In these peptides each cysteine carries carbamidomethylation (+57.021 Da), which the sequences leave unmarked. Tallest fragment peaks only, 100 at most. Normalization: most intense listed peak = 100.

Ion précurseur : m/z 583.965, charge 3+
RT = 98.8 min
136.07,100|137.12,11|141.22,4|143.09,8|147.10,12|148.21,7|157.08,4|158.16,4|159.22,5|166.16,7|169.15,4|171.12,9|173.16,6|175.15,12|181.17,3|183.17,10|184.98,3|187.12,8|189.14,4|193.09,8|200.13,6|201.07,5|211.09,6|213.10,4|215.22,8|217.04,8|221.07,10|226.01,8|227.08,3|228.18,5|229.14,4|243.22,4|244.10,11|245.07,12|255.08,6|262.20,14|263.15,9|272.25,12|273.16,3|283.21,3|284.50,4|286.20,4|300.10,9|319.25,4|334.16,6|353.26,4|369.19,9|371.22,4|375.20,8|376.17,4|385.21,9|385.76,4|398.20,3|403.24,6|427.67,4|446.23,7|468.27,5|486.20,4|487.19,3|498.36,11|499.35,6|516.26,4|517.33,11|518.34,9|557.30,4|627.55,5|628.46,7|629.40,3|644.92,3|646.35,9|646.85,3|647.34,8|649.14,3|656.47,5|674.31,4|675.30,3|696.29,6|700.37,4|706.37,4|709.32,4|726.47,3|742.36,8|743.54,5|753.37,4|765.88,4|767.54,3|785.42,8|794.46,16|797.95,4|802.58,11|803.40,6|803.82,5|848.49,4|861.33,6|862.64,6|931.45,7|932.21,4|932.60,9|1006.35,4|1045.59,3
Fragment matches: y1+ +K at 147.10 | y2+ +D at 262.20 | y3+ +L at 375.20 | y4+ +A at 446.23 | y5+ +A at 517.33 | y6+ +E at 646.35 | b2+ +YG at 221.07 | b3+ +L at 334.16 | b6+ +EDK at 706.37 | y2-H2O+ at 244.10 | y2-NH3+ at 245.07 | a2+ at 193.09 | b15++ or y8+ at 802.58 | imm. Y at 136.07
Best match: YGLEDKLEGVEAALDK (very strong)
Mods: none; Elemental formula: C77H124N18O28; Monoisotopic mass: 1748.8832 Da; Matched intensity: 31%; Bonds covered: 9 of 15; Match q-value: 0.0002; Protein: ARMET C-terminal domain-containing protein (AB1Y20_011769, A0AB34IID2); Location: 139-154; Species: Prymnesium parvum; Observed mass: 1748.873 Da; Order taken from the database: Y1-G2, E4-K6, L7-V10

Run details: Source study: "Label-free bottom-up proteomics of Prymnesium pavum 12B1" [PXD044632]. Derived from Prymnesium parvum. Sample details: strain: 12B1; material: lyophilized cell pellet; extract: tryptic peptides (urea/SDS lysate). Proteins were proteolysed with trypsin. Spectra from Orbitrap Fusion, fragmentation method HCD. Fragment tolerance: 0.5 m/z.